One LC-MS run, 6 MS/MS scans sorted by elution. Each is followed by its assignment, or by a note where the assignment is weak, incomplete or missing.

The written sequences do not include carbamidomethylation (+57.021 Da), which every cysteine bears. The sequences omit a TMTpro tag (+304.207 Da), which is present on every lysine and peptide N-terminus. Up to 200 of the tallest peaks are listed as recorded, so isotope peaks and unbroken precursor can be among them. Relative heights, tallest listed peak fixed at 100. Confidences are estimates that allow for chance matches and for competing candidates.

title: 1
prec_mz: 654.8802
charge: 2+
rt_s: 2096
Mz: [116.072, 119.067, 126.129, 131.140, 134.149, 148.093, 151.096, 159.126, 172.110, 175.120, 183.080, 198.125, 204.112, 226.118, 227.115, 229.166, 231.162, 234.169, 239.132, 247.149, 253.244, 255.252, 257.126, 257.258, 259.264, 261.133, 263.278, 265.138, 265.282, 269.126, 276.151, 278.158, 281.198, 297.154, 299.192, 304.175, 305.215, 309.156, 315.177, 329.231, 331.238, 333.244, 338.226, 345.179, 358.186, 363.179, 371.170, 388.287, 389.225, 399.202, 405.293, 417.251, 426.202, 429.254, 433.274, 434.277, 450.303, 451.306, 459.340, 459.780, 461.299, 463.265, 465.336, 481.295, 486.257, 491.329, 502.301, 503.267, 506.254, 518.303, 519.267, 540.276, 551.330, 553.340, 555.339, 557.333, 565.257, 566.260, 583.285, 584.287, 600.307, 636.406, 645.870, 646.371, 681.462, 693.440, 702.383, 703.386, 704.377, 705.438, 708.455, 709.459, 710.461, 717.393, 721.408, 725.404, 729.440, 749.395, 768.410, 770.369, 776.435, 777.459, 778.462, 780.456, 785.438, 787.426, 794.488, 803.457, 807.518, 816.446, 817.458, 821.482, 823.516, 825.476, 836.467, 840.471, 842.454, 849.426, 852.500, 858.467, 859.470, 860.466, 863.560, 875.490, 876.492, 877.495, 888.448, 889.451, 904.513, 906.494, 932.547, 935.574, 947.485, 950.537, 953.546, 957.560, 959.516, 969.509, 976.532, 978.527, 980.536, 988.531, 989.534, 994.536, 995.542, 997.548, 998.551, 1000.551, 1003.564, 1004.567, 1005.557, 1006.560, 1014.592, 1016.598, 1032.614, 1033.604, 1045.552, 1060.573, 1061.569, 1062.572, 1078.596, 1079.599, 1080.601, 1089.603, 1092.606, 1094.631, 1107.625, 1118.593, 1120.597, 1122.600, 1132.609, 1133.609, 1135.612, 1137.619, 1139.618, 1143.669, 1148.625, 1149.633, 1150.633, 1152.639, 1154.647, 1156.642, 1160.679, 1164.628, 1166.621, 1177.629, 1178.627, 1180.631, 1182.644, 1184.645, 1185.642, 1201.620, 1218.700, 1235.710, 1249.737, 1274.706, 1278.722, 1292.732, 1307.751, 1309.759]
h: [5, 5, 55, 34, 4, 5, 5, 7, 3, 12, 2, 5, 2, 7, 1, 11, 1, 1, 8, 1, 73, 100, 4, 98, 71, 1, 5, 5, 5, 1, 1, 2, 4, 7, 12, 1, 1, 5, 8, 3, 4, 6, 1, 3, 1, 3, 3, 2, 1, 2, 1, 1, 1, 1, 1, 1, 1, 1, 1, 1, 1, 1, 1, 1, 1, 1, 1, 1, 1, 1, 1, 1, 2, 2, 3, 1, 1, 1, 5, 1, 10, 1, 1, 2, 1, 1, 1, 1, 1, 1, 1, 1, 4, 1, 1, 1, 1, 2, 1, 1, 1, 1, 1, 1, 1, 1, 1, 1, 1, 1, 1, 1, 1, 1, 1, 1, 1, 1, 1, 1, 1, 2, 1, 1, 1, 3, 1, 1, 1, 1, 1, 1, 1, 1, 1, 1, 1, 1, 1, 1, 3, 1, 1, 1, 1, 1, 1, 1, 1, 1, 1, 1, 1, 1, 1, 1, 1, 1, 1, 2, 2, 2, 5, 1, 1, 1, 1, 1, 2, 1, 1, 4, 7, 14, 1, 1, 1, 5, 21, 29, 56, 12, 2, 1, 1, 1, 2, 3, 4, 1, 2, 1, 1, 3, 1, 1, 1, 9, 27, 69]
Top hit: no peptide assigned

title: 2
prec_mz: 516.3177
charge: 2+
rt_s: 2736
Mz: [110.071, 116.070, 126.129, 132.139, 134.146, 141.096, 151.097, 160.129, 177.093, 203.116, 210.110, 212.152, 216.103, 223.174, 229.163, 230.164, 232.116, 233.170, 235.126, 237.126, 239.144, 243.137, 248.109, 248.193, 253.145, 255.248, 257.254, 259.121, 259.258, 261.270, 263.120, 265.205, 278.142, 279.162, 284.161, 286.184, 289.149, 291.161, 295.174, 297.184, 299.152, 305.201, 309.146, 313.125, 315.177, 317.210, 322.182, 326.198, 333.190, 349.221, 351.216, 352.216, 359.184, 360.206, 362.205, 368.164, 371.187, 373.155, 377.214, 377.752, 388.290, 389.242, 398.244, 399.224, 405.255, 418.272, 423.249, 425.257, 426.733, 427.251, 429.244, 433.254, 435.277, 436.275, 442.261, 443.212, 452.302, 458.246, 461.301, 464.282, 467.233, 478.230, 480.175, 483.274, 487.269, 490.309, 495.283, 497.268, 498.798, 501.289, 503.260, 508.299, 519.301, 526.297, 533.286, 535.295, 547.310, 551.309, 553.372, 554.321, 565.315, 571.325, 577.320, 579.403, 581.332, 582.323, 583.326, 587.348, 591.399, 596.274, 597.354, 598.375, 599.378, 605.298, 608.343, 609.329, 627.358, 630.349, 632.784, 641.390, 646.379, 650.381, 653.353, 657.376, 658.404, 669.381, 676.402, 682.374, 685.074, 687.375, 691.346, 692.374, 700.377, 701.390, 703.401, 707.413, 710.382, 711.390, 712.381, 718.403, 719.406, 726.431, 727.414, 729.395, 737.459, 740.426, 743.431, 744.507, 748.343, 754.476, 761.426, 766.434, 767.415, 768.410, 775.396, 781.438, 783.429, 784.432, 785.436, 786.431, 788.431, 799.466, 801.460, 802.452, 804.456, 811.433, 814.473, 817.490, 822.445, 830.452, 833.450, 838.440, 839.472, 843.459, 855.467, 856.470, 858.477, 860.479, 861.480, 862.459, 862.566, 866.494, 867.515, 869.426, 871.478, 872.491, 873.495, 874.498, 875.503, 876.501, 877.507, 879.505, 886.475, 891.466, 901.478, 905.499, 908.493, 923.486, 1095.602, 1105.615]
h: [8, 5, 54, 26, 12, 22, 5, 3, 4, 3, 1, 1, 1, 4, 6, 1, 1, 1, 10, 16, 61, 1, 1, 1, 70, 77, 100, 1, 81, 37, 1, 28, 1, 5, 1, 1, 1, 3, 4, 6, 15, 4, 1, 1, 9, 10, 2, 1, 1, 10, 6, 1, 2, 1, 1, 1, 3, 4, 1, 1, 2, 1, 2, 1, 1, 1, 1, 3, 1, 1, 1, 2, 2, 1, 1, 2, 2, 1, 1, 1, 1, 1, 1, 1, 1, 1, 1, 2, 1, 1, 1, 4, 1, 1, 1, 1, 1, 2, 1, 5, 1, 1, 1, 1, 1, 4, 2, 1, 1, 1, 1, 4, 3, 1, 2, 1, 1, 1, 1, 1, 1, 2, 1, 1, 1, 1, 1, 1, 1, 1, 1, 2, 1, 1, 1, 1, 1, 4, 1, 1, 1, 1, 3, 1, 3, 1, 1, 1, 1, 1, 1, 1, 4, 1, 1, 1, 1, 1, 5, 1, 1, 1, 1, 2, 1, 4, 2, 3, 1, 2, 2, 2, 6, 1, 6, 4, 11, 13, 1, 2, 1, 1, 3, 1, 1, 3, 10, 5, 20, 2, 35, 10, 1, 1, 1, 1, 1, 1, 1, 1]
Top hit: unassigned

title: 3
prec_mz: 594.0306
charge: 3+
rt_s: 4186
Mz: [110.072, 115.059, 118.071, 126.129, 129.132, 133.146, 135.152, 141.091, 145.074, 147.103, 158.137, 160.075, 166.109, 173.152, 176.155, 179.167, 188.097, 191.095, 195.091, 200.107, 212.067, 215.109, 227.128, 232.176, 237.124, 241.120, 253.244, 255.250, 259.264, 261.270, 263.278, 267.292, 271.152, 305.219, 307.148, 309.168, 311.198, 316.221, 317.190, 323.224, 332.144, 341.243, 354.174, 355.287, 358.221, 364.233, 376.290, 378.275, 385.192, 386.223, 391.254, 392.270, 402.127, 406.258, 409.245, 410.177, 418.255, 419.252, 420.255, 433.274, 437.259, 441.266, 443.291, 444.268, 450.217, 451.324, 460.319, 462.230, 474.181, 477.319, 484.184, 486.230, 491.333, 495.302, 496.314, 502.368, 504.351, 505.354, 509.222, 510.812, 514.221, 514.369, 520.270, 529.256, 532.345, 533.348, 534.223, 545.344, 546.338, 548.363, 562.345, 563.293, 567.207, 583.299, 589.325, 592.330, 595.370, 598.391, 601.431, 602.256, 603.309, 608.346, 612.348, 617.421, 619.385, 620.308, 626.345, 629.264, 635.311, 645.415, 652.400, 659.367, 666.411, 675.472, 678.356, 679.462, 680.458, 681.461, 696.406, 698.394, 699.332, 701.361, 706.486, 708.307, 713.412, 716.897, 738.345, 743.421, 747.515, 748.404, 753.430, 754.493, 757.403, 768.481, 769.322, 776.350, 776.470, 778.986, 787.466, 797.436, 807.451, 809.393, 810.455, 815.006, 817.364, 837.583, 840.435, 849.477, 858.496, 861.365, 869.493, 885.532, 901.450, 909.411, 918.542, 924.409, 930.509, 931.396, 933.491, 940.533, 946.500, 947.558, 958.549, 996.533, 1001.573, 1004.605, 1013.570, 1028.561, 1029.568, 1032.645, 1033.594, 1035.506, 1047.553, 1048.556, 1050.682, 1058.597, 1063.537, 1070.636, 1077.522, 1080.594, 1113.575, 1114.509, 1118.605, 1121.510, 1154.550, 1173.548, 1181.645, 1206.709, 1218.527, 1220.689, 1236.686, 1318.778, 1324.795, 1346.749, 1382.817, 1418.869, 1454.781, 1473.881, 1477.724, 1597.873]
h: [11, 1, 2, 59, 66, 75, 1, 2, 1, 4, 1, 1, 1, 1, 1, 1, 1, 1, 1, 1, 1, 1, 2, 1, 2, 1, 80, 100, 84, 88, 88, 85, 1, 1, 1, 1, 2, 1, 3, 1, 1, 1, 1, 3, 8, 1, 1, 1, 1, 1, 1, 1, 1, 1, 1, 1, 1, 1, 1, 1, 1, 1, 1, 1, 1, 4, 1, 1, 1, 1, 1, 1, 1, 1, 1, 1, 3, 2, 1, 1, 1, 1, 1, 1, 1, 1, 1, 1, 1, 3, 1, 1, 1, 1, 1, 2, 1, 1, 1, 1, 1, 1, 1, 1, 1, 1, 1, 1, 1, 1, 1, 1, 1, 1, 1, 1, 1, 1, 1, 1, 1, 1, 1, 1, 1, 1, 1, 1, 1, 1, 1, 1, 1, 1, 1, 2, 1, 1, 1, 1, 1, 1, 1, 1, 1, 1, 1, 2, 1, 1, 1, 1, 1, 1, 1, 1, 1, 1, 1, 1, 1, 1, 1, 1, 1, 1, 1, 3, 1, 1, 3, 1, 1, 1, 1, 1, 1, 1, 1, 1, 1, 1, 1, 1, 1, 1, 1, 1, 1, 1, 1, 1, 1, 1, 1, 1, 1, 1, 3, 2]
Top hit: no confident match

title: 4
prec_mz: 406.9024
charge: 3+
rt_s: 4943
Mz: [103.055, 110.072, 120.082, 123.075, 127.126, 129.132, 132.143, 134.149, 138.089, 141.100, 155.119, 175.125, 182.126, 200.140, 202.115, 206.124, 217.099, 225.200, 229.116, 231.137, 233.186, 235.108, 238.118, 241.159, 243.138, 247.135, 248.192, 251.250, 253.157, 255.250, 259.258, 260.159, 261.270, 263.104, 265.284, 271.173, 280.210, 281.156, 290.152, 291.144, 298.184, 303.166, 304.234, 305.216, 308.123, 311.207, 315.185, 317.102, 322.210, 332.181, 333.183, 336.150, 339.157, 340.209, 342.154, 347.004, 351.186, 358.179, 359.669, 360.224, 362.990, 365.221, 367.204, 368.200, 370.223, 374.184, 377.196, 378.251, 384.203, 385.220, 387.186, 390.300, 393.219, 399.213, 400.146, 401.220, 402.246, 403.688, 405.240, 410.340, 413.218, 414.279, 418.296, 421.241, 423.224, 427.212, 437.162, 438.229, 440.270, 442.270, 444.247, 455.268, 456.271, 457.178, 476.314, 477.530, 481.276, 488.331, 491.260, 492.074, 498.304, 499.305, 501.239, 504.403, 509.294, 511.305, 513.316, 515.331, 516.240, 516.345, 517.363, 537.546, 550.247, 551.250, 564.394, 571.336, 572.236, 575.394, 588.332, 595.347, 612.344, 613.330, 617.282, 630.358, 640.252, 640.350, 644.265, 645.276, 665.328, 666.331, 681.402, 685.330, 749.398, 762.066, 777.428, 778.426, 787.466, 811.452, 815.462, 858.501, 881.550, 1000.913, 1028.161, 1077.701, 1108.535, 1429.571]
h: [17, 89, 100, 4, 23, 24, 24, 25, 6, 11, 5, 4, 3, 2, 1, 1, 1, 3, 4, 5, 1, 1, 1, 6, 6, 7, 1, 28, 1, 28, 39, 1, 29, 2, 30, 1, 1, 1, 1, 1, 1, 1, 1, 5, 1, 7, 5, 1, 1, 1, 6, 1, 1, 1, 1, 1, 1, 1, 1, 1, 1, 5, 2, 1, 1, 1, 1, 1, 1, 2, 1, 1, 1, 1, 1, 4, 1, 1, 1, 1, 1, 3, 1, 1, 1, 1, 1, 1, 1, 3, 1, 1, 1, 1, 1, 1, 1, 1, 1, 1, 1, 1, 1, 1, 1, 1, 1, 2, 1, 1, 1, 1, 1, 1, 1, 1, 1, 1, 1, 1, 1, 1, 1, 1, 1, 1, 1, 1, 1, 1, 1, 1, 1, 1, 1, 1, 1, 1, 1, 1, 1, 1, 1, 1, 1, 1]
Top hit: unidentified

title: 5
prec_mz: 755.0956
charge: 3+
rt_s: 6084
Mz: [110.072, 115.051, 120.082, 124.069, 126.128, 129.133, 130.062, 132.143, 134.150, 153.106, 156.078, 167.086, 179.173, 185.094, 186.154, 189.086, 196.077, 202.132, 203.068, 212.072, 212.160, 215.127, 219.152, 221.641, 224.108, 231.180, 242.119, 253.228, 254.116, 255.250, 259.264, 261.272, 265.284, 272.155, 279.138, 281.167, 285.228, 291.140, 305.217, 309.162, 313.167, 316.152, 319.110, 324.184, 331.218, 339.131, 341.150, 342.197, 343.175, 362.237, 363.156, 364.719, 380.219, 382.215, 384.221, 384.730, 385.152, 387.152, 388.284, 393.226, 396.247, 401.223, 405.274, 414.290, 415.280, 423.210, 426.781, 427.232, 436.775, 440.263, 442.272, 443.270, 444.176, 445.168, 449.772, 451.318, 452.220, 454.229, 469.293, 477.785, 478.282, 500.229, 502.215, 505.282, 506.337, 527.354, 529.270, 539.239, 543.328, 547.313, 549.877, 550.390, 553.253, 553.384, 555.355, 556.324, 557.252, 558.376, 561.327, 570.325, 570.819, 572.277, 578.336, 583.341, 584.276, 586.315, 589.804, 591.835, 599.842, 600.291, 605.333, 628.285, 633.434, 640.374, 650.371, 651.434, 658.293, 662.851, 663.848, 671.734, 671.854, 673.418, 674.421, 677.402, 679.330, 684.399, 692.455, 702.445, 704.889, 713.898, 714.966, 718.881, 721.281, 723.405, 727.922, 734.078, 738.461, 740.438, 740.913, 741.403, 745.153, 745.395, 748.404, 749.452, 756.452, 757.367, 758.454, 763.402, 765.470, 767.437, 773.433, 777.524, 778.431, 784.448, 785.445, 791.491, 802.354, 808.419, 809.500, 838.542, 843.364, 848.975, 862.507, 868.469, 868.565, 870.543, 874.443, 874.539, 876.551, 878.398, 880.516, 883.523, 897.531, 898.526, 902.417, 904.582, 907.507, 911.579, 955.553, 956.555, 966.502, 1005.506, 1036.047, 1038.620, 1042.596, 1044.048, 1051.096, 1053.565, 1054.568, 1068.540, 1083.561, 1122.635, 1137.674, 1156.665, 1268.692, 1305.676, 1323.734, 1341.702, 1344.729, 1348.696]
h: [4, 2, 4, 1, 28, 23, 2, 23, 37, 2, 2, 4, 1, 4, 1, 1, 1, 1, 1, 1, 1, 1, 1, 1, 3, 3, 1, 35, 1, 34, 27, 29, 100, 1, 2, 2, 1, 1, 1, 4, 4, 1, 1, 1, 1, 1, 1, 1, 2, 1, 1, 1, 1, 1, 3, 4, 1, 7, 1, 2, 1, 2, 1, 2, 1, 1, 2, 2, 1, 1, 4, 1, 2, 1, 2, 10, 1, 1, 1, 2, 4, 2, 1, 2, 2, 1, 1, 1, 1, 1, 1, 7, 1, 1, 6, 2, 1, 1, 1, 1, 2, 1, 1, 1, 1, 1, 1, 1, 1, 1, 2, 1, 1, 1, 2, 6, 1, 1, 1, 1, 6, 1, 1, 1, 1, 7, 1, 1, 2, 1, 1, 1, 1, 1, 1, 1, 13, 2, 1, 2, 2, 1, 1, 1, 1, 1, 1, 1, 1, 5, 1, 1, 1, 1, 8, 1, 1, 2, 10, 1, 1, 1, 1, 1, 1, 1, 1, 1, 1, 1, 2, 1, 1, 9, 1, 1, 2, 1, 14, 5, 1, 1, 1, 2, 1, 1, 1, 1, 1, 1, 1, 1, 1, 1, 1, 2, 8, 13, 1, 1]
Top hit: unknown

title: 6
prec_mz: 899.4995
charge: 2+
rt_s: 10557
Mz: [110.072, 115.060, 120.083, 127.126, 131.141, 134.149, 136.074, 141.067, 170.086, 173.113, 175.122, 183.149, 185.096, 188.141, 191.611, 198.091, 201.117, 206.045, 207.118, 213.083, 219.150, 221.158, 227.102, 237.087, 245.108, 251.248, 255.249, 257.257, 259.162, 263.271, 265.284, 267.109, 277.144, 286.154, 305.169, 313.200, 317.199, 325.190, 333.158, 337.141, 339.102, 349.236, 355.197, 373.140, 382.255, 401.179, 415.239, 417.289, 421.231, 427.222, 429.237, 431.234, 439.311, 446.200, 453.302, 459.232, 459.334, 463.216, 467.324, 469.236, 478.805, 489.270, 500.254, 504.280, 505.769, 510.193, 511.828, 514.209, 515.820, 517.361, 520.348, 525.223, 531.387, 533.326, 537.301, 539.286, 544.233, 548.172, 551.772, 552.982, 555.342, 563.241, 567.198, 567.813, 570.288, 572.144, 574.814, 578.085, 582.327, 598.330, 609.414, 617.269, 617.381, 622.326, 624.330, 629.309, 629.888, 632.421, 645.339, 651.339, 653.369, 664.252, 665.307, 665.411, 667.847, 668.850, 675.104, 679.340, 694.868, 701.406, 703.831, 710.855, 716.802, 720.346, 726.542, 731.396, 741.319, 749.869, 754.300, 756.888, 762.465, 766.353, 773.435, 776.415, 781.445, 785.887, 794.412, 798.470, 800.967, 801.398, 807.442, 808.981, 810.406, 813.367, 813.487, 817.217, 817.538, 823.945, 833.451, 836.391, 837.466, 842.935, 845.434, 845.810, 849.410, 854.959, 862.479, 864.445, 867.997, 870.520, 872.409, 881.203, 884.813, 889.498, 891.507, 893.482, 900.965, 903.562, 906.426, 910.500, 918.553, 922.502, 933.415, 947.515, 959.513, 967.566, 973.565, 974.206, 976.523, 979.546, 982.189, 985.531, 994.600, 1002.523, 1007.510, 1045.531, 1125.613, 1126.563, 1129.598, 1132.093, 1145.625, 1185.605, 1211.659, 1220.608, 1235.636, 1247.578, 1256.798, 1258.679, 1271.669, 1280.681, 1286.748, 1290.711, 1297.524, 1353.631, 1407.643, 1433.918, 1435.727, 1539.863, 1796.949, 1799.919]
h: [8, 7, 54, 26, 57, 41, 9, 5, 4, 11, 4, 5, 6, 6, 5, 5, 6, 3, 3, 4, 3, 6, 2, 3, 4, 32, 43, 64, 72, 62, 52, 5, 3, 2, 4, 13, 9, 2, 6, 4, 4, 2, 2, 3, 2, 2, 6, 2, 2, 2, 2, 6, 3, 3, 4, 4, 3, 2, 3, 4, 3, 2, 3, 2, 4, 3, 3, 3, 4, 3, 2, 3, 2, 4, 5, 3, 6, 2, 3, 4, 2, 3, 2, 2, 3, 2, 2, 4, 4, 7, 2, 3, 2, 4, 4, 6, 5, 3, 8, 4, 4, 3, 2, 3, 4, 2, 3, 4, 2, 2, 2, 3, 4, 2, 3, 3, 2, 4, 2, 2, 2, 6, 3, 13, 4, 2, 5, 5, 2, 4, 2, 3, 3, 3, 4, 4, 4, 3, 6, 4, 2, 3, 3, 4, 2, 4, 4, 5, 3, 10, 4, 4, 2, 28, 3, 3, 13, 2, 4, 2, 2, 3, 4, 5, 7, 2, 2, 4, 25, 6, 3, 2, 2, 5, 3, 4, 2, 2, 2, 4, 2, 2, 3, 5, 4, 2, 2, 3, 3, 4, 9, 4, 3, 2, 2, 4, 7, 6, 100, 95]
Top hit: not identified

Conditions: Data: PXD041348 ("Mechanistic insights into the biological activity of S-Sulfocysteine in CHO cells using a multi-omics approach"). organism=Cricetulus griseus. The peptides come from proteins digested with trypsin. The experiment used timsTOF Pro as its mass spectrometer.